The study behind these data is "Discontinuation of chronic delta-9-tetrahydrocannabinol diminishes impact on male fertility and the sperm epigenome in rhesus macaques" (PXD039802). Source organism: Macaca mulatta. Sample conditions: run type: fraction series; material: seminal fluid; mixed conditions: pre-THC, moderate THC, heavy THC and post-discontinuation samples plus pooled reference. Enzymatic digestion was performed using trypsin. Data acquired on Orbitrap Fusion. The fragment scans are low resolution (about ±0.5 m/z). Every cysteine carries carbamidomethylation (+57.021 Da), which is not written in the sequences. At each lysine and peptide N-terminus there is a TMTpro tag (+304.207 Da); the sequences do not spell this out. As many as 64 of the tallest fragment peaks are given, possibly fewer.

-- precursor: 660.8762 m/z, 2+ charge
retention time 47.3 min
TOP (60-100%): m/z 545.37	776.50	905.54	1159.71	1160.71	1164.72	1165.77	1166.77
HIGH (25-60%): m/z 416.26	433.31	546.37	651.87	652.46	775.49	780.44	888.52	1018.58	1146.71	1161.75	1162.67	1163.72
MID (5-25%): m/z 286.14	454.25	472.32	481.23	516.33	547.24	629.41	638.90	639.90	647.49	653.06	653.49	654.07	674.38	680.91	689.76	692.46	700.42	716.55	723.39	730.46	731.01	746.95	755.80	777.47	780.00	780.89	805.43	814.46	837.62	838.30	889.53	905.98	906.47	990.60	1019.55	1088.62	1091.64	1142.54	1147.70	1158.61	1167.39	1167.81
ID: QLTEEIQR [confident, 99%]
Calculated monoisotopic mass: 1319.7370 Da
Precursor mass error: +0.7 ppm
Share of listed intensity explained: 39%
Bond coverage: 7 of 7
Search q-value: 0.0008
Protein: Legumain (LGMN, G7MZ11)
Protein positions: 330-337
Protein's organism: Macaca mulatta
Neutral mass: 1319.738 Da
Peak assignments: 416.26 y3; 545.37 y4; 674.38 y5; 775.49 y6; 888.52 y7; 433.31 b1; 546.37 b2; 647.49 b3; 776.50 b4; 905.54 b5; 1018.58 b6; 1146.71 b7; 286.14 y2-NH3; 629.41 b3-H2O; 990.60 a6; 651.87 precursor-H2O(2+); 547.24 b2 M+1; 777.47 b4 M+1; 889.53 y7 M+1; 1019.55 b6 M+1; 1147.70 b7 M+1